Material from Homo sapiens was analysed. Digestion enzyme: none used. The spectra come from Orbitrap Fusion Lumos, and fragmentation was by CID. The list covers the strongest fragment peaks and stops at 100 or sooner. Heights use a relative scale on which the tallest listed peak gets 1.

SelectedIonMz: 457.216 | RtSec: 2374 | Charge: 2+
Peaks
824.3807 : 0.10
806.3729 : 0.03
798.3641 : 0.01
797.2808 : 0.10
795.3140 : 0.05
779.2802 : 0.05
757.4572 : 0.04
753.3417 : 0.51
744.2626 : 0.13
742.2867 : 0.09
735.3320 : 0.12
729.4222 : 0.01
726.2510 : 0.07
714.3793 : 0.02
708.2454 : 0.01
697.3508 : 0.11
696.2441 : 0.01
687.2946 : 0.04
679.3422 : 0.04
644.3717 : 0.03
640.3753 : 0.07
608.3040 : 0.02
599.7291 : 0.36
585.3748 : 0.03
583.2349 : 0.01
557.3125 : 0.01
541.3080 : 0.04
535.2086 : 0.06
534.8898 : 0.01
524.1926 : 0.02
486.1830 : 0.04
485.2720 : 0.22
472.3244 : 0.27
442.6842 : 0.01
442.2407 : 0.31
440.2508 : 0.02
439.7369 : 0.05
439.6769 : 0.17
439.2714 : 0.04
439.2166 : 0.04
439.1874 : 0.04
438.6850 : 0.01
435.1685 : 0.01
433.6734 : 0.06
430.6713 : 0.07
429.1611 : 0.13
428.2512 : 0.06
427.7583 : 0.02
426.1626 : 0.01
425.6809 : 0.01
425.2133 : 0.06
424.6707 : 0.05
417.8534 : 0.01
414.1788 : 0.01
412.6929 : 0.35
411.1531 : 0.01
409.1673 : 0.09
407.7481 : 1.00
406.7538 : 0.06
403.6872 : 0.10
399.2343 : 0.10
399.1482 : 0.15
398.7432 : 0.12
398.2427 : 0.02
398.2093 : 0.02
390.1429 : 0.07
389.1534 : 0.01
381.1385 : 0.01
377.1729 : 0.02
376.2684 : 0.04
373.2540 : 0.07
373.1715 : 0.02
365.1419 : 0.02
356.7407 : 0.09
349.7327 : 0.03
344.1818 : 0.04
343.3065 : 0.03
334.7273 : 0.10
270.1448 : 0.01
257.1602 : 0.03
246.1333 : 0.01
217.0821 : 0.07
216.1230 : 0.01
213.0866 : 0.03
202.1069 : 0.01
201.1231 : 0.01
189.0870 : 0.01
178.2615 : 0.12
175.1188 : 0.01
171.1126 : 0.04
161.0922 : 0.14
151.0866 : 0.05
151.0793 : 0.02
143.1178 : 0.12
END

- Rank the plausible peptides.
  SEPDGPGIAA
Match confidence: confident, 99%
Close rivals: none found

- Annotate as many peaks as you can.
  [(753.3417, "b8"), (485.2720, "y6"), (399.1482, "internal-EPDG"), (161.0922, "y2"), (429.1611, "b4"), (735.3320, "b8-H2O"), (697.3508, "y8"), (824.3807, "b9"), (217.0821, "b2"), (428.2512, "y5"), (486.1830, "b5"), (679.3422, "y8-H2O"), (806.3729, "b9-H2O"), (583.2349, "b6"), (411.1531, "b4-H2O"), (189.0870, "a2")]

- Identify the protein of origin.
  Peroxisomal carnitine O-octanoyltransferase (CROT, Q9UKG9), residues 230 to 239.

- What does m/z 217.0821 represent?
  At m/z 217.0821 the ion is b2, which denotes the first 2 residues (SE), charge 1+.